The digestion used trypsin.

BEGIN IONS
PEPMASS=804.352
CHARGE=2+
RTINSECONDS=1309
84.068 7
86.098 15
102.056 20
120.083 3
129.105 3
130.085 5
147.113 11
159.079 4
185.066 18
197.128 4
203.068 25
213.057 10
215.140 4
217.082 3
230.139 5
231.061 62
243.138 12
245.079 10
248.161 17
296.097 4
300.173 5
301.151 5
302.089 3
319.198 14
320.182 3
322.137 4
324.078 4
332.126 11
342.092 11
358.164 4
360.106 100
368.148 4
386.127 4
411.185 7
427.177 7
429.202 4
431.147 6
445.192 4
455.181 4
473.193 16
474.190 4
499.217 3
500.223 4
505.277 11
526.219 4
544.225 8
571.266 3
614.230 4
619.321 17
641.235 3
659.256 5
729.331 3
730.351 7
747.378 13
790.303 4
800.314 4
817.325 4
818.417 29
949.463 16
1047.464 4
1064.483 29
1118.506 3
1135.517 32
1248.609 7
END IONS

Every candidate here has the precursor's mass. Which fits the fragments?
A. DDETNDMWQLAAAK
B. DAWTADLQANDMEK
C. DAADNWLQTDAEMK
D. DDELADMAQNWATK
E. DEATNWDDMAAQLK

(D)

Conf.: very strong
Labelled peaks:
- 86.10: immonium L/I
- 102.06: immonium E
- 129.11: y1-H2O
- 130.09: y1-NH3
- 147.11: y1
- 203.07: a2
- 215.14: internal-EL-CO
- 217.08: internal-DE-CO
- 231.06: b2
- 243.14: internal-EL
- 245.08: internal-DE
- 248.16: y2
- 319.20: y3
- 342.09: b3-H2O
- 358.16: internal-DEL
- 360.11: b3
- 429.20: internal-DELA
- 445.19: a4
- 455.18: b4-H2O
- 473.19: b4
- 474.19: b4 isotope
- 500.22: internal-AQNW
- 505.28: y4
- 526.22: b5-H2O
- 544.23: b5
- 619.32: y5
- 641.24: b6-H2O
- 659.26: b6
- 730.35: y6-NH3
- 747.38: y6
- 790.30: b7
- 818.42: y7
- 949.46: y8
- 1047.46: y9-NH3
- 1064.48: y9
- 1118.51: y10-NH3
- 1135.52: y10
- 1248.61: y11